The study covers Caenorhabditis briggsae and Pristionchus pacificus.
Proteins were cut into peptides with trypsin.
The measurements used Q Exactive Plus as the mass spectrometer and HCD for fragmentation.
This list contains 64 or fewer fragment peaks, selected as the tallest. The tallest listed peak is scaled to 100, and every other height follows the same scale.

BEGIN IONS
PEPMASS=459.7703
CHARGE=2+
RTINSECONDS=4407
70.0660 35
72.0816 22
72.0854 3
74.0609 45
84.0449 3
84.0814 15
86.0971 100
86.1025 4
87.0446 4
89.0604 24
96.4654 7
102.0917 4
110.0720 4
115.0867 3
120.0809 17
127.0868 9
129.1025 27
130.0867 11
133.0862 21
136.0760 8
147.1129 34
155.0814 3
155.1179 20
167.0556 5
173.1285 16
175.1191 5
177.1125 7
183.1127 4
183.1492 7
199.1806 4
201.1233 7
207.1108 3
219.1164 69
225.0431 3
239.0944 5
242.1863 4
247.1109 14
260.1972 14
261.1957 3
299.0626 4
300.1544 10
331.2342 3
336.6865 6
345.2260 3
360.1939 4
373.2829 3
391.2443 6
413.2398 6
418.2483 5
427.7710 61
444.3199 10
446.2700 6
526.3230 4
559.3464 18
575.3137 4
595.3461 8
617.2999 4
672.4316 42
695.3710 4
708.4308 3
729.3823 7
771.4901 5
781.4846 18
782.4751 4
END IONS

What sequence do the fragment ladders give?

A precursor at m/z 459.7703 with charge 2+ means a neutral mass of 917.526 Da.

From a start of water plus a proton (19.018), the y ions read from the C-terminal end:
y1 147.1129: +128.0951 = K
y2 260.1972: +113.0843 = L/I
y3 373.2829: +113.0857 = L/I
y4 444.3199: +71.0370 = A
y5 559.3464: +115.0265 = D
y6 672.4316: +113.0852 = L/I
y7 771.4901: +99.0585 = V
From the final y ion to the whole peptide (MH+): 147.04 = M(+15.99)

From a start of one proton (1.007), the b ions read from the N-terminal end:
b2 247.1109: +246.1036 = a mass that would fit M(+15.99) + V
b3 360.1939: +113.0830 = L/I

The peptide in the match is M[+15.9949]VLDALIK, at 917.526 Da by calculation. The ladders do not distinguish L from I.

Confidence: near certain, 99%
Peak labels:
- 72.0816: imm. V
- 84.0814: imm. K-17
- 86.0971: imm. L/I
- 129.1025: y1-18
- 130.0867: y1-17
- 147.1129: y1
- 183.1127: b2-64
- 219.1164: a2
- 242.1863: y2-18
- 247.1109: b2
- 260.1972: y2
- 300.1544: internal-LDA
- 360.1939: b3
- 373.2829: y3
- 413.2398: internal-LDAL
- 427.7710: parent-64^2
- 444.3199: y4
- 559.3464: y5
- 595.3461: b6-64
- 672.4316: y6
- 708.4308: b7-64
- 771.4901: y7